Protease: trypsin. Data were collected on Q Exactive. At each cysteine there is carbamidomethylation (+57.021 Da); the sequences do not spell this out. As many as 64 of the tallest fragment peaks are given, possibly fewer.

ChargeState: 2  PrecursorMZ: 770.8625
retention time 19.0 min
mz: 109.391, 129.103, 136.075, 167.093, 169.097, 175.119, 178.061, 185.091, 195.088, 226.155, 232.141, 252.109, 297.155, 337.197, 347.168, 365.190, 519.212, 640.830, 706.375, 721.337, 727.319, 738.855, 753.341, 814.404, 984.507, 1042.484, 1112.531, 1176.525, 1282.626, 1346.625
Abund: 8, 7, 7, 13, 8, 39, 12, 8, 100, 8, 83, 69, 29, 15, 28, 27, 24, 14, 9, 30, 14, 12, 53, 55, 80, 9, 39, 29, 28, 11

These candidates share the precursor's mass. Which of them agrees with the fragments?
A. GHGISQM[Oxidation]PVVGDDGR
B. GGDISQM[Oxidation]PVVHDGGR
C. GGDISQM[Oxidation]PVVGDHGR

GHGISQM[Oxidation]PVVGDDGR, labeled A. b and y ions matched: 11 for A, 2 for B and 2 for C.

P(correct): 0.99
Matched peaks:
ion	m/z
y1	175.12
y2	232.14
y3	347.17
y5	519.21
y8	814.40
y11	1176.53
y13	1346.63
b2	195.09
b3	252.11
b4	365.19
b7	727.32
y11-CH4SO	1112.53
a2	167.09
a4	337.20